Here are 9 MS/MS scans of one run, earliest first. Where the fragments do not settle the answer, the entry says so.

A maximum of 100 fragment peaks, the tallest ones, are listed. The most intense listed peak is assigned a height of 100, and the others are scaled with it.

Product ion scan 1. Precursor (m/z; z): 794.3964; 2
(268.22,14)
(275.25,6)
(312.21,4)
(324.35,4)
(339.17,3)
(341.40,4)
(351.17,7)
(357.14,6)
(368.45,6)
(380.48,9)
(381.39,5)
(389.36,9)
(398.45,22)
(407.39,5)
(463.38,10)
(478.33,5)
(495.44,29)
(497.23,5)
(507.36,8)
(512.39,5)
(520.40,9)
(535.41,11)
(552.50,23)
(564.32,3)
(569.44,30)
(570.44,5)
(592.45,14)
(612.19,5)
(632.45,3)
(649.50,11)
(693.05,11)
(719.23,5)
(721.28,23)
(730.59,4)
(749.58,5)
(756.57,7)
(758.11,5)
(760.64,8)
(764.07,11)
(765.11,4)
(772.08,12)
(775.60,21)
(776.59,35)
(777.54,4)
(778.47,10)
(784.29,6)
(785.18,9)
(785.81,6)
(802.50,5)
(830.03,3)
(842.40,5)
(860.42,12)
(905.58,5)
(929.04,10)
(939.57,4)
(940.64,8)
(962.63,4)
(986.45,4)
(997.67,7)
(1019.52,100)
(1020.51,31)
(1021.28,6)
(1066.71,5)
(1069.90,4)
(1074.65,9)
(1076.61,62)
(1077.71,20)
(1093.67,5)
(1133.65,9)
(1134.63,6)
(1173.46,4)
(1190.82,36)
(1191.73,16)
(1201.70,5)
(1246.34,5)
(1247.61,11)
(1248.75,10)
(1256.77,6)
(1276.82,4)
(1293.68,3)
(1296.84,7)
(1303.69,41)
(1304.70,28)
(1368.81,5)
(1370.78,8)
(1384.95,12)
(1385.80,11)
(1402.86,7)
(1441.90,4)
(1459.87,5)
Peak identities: nothing assigned
Proposed sequence: unknown

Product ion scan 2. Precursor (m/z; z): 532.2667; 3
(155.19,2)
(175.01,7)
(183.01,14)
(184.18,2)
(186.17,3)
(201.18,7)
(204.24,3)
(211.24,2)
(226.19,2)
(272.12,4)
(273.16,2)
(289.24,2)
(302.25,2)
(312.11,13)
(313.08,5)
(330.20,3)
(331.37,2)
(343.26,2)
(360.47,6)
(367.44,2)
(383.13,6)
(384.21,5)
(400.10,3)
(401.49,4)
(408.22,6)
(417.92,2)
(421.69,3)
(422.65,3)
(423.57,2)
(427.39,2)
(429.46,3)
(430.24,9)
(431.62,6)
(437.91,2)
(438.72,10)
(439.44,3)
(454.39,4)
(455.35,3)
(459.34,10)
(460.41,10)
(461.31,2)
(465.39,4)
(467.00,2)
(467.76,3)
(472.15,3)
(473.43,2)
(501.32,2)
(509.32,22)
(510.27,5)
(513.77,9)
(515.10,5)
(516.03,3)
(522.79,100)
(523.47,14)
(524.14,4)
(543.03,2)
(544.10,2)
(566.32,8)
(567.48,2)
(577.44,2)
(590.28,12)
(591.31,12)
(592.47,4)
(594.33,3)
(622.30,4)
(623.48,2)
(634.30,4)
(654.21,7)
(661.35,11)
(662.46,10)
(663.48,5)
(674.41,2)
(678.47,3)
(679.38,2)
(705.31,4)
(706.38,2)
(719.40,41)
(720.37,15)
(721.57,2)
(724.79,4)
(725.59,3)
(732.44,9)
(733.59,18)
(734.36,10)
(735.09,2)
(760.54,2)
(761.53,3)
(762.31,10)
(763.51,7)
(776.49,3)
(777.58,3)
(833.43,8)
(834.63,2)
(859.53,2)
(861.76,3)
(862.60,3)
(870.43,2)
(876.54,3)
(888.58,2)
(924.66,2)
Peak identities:
204.24: y2
509.32: y5
622.30: y6
719.40: y7
833.43: y8
590.28: y10 2+
733.59: y13 2+
762.31: b6
438.72: b7 2+
510.27: y5 13C
623.48: y6 13C
720.37: y7 13C
Proposed sequence: KC(+57.02)AGC(+57.02)K(+57.02)NPITGFGK (more likely than not, 65%)

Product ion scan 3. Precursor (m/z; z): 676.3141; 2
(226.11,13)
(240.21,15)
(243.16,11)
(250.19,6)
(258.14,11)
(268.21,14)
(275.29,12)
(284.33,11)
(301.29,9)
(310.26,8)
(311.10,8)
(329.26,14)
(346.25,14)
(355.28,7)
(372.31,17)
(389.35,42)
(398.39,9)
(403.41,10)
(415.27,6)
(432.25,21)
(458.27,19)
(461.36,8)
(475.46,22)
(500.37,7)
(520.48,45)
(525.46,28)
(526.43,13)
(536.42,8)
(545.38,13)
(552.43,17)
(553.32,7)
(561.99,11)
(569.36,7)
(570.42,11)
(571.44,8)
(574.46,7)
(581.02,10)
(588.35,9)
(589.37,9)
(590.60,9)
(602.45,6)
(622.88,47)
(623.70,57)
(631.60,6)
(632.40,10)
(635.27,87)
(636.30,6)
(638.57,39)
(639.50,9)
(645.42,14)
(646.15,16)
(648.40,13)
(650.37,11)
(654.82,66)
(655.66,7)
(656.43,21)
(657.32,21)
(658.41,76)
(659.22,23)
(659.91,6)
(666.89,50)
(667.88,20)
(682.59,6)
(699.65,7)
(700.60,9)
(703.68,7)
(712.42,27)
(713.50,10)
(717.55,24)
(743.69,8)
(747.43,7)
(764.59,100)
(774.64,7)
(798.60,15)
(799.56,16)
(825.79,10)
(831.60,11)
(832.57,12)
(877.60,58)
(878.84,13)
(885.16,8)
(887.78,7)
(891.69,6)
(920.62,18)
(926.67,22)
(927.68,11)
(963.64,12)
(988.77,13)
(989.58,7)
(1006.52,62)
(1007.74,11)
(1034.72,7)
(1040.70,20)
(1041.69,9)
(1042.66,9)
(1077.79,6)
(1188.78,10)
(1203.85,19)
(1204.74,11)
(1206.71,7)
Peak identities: nothing assigned
Proposed sequence: no peptide assigned

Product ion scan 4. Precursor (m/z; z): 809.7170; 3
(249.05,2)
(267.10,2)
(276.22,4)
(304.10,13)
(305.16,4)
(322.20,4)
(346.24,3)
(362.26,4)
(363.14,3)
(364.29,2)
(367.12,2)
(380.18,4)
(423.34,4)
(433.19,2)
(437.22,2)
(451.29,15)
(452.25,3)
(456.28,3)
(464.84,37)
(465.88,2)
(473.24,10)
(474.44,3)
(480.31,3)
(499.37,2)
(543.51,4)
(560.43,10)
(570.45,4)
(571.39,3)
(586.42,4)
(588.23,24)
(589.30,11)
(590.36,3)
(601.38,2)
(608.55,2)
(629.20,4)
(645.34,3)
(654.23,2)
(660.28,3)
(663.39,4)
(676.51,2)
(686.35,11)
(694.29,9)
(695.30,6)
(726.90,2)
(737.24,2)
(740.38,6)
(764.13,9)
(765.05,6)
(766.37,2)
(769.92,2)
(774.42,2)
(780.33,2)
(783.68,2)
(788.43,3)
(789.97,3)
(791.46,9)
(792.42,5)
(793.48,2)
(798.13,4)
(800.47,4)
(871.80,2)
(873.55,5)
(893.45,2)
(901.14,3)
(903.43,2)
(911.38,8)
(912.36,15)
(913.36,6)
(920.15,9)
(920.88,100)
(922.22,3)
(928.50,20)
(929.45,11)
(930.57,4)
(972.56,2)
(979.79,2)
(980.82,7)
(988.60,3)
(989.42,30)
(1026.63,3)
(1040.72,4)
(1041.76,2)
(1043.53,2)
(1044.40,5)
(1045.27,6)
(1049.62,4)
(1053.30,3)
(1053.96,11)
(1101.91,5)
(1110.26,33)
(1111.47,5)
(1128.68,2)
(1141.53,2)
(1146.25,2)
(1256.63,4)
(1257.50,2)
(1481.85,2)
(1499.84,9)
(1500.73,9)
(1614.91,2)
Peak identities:
473.24: y5
928.50: y9
464.84: y9 2+
1043.53: y10
586.42: y11 2+
694.29: y13 2+
920.88: y17 2+
989.42: y18 2+
1053.96: y19 2+
1110.26: y20 2+
764.13: y21 3+
322.20: b3
451.29: b4
588.23: b5
1256.63: b11
304.10: b3-H2O
560.43: a5
1499.84: b13 or y14-NH3
452.25: b4 13C
589.30: b5 13C
929.45: y9 13C
1257.50: b11 13C
Proposed sequence: HALEHPEPESEQN(+0.98)GLERPGSGR (highly likely, 95%)
Intensity explained: 57%

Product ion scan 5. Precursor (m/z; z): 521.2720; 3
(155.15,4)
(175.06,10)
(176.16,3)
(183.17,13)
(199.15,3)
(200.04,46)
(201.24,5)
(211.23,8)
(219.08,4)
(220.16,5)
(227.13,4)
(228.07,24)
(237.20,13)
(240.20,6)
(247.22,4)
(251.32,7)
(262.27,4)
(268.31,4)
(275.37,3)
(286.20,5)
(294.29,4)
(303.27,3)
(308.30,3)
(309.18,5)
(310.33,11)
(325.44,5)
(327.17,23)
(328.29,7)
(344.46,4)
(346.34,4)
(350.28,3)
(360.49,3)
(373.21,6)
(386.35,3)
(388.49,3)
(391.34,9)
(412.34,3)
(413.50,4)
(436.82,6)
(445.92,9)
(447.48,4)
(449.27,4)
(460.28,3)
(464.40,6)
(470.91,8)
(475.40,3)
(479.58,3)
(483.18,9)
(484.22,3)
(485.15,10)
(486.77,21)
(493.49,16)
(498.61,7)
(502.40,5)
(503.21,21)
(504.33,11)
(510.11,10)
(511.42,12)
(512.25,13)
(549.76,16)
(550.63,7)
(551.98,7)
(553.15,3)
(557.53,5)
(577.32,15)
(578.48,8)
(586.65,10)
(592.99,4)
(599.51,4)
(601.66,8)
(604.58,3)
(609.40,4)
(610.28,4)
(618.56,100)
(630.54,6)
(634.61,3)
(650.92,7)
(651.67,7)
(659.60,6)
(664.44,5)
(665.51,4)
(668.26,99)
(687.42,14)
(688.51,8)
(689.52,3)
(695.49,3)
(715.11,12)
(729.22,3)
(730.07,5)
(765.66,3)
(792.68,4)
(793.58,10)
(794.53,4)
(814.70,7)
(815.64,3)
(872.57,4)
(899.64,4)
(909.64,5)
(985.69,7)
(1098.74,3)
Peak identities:
549.76: y9 2+
618.56: y10 2+
668.26: y11 2+
445.92: y11 3+
228.07: b2
327.17: b3
586.65: b10 2+
715.11: b12 2+
503.21: y4-NH3
309.18: b3-H2O
200.04: a2
391.34: b10 3+ or y3
493.49: b8 2+ or y8 2+
577.32: b5 or y5
Proposed sequence: NLVHIITH(+57.02)GEEKD (more likely than not, 65%); else NLVHIITHGE(+57.02)EKD (less likely, 5%)
These differ only in where the modification sits.

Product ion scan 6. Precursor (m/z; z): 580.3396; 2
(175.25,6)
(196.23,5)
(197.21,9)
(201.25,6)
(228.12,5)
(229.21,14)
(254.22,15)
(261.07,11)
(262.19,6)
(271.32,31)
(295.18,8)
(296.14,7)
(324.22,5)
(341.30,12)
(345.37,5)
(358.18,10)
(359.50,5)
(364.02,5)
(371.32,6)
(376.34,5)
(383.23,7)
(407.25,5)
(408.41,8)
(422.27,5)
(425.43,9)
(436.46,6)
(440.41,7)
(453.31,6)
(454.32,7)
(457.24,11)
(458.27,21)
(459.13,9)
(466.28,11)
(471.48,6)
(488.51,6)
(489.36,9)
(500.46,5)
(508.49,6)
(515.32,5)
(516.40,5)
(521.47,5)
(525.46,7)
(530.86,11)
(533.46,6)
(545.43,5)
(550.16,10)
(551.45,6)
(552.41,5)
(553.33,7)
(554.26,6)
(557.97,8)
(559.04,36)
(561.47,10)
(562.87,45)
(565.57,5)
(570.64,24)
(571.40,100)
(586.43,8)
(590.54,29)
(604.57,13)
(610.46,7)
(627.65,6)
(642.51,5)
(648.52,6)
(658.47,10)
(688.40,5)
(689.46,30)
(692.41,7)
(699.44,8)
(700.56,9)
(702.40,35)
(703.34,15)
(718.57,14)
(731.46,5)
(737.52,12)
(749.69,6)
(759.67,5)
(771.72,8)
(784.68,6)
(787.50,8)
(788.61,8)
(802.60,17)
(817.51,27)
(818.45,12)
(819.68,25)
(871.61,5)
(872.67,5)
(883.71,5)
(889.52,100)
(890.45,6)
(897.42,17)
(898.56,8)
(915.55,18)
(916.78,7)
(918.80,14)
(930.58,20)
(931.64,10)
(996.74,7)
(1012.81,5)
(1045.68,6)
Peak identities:
261.07: y3
376.34: y4
489.36: y5
590.54: y6
689.46: y7
802.60: y8
889.52: y9
530.86: y10 2+
271.32: b2
570.64: b5
872.67: y9-NH3
254.22: b2-NH3
341.30: b3-NH3
453.31: b4-H2O
454.32: b4-NH3
996.74: b10-NH3
358.18: b3 or y4-H2O
571.40: precursor-H2O 2+
890.45: y9 13C
Proposed sequence: VK(+43.01)SLVTLDGGK (highly likely, 85%)
Intensity explained: 36%

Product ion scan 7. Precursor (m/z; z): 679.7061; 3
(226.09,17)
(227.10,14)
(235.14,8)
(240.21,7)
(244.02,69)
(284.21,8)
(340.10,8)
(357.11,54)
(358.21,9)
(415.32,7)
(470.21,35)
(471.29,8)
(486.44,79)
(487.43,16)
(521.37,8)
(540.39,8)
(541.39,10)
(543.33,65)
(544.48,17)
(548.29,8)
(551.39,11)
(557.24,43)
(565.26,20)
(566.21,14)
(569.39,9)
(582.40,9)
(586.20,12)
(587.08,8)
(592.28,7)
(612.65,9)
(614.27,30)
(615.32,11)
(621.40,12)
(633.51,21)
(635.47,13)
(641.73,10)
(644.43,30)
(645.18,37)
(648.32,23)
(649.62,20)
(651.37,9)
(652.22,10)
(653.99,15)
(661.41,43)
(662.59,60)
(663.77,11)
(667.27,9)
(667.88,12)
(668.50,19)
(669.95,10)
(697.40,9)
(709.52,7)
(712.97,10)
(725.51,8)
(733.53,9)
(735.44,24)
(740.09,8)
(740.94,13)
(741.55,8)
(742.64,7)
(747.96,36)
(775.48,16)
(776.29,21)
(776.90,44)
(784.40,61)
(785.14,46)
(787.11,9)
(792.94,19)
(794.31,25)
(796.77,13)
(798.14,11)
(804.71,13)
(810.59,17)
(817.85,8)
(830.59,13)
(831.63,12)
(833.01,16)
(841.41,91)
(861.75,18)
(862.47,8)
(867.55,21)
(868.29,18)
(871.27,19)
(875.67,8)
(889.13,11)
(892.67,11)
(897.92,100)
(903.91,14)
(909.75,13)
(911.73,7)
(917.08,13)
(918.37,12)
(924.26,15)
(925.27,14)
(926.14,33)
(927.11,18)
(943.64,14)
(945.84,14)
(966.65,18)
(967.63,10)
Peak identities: nothing assigned
Proposed sequence: unidentified

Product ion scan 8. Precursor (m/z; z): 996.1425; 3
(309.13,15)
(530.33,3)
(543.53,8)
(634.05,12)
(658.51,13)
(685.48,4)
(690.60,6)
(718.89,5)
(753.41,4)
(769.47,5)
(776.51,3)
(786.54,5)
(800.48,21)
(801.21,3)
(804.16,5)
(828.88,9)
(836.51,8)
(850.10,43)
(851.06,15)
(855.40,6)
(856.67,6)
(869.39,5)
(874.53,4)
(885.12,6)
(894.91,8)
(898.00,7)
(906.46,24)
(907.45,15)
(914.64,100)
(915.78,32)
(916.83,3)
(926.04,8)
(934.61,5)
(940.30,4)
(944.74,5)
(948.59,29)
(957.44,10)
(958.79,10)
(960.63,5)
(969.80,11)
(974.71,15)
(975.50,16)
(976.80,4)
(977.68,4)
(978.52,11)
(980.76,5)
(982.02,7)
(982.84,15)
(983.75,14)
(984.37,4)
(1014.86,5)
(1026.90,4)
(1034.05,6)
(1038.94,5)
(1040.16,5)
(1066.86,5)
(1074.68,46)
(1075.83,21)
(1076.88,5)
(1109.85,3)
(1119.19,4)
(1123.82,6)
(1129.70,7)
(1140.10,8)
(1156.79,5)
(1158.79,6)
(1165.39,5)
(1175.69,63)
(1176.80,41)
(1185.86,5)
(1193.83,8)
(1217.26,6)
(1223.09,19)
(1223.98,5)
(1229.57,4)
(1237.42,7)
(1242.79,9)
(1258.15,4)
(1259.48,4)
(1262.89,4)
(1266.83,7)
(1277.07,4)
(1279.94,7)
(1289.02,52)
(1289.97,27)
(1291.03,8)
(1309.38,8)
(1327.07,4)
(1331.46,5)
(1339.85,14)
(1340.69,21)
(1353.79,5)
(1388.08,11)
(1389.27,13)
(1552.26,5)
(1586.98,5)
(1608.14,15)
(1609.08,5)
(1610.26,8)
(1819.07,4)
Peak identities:
914.64: y9
1074.68: y10
1175.69: y11
1289.02: y12
1388.08: y13
1608.14: y15
1339.85: y23 2+
1266.83: b10
634.05: b10 2+
690.60: b11 2+
850.10: b14 2+
906.46: b15 2+
957.44: b16 2+
1242.79: b21 2+
828.88: b21 3+
309.13: b3 or y6 2+
800.48: b13 2+ or y8-NH3
915.78: y9 13C
1075.83: y10 13C
1176.80: y11 13C
1289.97: y12 13C
1609.08: y15 13C
Proposed sequence: (+43.01)-AGHPFM(+15.99)WNEHLGYVLTC(+57.02)PSNLGTGLR (more likely than not, 65%)

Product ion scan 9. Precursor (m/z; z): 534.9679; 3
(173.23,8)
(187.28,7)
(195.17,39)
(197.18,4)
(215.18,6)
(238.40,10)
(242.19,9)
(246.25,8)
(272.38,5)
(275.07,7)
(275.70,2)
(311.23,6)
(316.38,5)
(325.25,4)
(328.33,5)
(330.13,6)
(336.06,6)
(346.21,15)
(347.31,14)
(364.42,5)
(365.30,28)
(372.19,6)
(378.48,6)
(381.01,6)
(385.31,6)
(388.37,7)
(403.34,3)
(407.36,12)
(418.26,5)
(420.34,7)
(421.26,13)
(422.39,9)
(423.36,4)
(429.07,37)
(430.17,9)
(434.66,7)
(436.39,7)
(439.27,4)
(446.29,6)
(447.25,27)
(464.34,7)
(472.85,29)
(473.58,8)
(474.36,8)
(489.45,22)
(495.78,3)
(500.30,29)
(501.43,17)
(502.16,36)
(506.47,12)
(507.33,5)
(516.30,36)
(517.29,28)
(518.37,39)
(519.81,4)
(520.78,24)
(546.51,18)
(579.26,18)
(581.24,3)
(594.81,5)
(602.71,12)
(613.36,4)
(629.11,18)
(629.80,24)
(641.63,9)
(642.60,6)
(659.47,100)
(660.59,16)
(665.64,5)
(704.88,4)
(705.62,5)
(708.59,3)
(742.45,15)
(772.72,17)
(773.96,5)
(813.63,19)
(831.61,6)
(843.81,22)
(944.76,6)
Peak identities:
388.37: y3
602.71: y5
772.72: y7
843.81: y8
579.26: y11 2+
629.80: y12 2+
489.45: y14 3+
195.17: b2
346.21: b3
447.25: b4
831.61: b8
641.63: y6-H2O
742.45: b7-H2O
407.36: b8-H2O 2+
518.37: a5
472.85: b9 2+ or y9 2+
659.47: y6 or b6
Proposed sequence: HGC(+47.98)TVLTALGTILKK (highly likely, 90%)
Intensity explained: 40%

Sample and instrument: The sample comes from Mus musculus. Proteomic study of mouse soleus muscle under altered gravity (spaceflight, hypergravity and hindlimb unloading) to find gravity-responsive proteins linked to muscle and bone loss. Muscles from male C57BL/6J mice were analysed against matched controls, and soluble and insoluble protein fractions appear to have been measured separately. Recorded for this sample: strain: C57BL/6J; material: soleus muscle; treatment: spaceflight. Proteins were cut into peptides with trypsin. Note that the instrument was LTQ Orbitrap Elite. Fragment m/z values are accurate only to about 0.5.